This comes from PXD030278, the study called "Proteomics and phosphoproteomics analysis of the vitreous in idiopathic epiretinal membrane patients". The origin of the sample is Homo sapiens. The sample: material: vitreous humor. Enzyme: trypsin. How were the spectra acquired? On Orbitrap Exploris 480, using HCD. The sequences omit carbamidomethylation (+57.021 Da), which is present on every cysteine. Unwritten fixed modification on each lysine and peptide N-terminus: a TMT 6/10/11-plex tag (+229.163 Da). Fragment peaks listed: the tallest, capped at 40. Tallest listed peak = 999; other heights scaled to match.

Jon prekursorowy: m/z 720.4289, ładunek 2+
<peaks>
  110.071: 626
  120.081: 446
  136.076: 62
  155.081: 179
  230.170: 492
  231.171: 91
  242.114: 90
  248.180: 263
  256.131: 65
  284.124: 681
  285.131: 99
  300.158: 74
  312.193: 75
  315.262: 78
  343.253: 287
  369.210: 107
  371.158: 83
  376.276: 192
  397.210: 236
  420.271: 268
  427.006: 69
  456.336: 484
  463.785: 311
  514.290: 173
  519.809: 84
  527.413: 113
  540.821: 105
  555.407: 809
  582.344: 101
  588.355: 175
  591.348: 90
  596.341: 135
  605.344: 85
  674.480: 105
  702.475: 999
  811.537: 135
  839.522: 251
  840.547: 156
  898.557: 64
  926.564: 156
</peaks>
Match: LLVFHSPGELV
How sure: 0.99
Calculated monoisotopic mass: 1438.8387 Da
Mass error: +3.2 ppm
Share of listed intensity explained: 82%
Measured neutral mass: 1438.843 Da
Peptide ends: one end was not made by the enzyme
Order not shown by the fragments: P7-G8, L10-V11
Assigned peaks: immonium H (110.071) | immonium F (120.081) | internal PG (155.081) | cleaved tag (230.170) | y2+ (231.171) | internal SPG (242.114) | internal PGE (284.124) | a1+ (315.262) | b1+ (343.253) | internal SPGE (371.158) | internal PGEL (397.210) | b5++ (420.271) | b2+ (456.336) | b6++ (463.785) | y5+ (514.290) | a3+ (527.413) | b8++ (540.821) | b3+ (555.407) | b9-H2O++ (596.341) | b9++ (605.344) | a4+ (674.480) | b4+ (702.475) | a5+ (811.537) | b5+ (839.522) | b6+ (926.564)